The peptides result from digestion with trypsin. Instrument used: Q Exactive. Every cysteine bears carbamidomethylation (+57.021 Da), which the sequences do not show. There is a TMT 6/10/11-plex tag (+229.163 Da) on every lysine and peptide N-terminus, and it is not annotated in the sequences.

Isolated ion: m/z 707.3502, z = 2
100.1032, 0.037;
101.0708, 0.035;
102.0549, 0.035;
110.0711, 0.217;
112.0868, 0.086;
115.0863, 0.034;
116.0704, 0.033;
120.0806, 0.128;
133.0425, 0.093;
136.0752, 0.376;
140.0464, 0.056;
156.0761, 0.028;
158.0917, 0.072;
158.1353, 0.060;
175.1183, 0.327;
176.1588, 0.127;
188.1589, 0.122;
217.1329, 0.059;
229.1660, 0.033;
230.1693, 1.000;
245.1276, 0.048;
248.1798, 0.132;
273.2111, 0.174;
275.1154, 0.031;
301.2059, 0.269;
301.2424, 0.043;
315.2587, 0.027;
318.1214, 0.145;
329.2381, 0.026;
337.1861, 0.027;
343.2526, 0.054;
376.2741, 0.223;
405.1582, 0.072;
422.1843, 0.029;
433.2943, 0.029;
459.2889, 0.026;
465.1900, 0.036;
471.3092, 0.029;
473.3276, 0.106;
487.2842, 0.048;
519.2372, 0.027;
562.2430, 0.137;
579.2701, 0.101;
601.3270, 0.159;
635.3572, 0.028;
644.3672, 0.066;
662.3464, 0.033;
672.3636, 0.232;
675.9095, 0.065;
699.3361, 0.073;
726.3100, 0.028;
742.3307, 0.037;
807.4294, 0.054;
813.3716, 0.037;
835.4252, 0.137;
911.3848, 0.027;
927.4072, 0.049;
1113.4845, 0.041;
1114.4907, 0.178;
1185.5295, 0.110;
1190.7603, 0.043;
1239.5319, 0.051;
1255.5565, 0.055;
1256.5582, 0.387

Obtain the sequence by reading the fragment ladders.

The neutral mass calculated from the precursor m/z 707.3502 and charge 2+ is 1412.686 Da.

The y series goes from the C-terminus, and its starting value is water plus a proton (19.018):
y1 175.1183: +156.1005 = R
y ion 579.2701: +404.1518 = an unresolved gap
y ion 742.3307: +163.0606 = Y
y ion 813.3716: +71.0409 = A
y ion 927.4072: +114.0356 = N
y ion 1113.4845: +186.0773 = W
Intact peptide (MH+) less the final y ion: 300.21 = A with the terminal +229.16

The b series is read from the N-terminus and starts from a proton (1.007):
b1 301.2059: +300.1986 = A with the terminal +229.16
b2 487.2842: +186.0783 = W
b3 601.3270: +114.0428 = N
b4 672.3636: +71.0366 = A
b5 835.4252: +163.0616 = Y

What the steps support is AWNAY[404.1518]R; they leave the rest open.

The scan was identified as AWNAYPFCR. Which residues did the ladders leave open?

PFC(cam) accounts for the 404.1518 gap (calc. 404.152).
The whole peptide comes to 1412.686 Da, against 1412.686 measured.

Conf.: 99%
Fragment assignments: y1 = 175.1183; y4 = 579.2701; y5 = 742.3307; y6 = 813.3716; y7 = 927.4072; y8 = 1113.4845; b1 = 301.2059; b2 = 487.2842; b3 = 601.3270; b4 = 672.3636; b5 = 835.4252; y1-NH3 = 158.0917; y2-NH3 = 318.1214; y3-NH3 = 465.1900; y4-NH3 = 562.2430; a1 = 273.2111; a2 = 459.2889; a4 = 644.3672; a5 = 807.4294; internal PFC = 405.1582; imm R-NH3 = 112.0868; imm F = 120.0806; imm C(cam) = 133.0425; imm Y = 136.0752; tag ion = 230.1693